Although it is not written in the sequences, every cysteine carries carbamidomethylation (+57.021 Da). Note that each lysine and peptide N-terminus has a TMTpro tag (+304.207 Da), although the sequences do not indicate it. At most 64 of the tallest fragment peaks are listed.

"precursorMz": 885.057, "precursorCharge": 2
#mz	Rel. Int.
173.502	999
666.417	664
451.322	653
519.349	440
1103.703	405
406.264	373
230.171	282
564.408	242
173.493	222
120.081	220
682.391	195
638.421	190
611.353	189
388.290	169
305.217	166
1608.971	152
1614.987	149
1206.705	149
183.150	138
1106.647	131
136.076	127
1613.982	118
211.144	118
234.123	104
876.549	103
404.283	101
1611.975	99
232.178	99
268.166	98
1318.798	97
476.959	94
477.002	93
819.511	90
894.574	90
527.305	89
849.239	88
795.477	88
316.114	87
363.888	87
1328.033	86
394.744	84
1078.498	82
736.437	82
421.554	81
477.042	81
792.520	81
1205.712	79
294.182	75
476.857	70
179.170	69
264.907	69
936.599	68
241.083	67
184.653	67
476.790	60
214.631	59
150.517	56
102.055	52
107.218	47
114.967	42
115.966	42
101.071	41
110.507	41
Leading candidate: TLFPLTEVIK
Confidence: firm
Modified residues: only the fixed ones; Molecular formula: C72[13C]14H143N13[15N]4O21; Intensity explained: 41%; Bond coverage: 8 of 9; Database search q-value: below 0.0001; Protein match: X-ray repair cross-complementing protein 5 (Xrcc5, P27641); Precursor neutral mass: 1768.099 Da; Stretches of unproven order: P4-L5
What each peak is: 102.06 Imm-E, 120.08 Imm-F, 305.22 intact tag, 406.26 b(1), 451.32 y(1), 519.35 b(2), 564.41 y(2), 638.42 a(3), 666.42 b(3), 792.52 y(4), 876.55 b(5), 1103.70 y(7), 1106.65 b(7), 1205.71 b(8), 1318.80 b(9)

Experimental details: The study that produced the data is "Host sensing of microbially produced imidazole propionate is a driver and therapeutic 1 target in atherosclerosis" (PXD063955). The analysed material came from Mus musculus. Digestion was done with trypsin. Peptides were fragmented with HCD and the spectra were recorded on Orbitrap Fusion.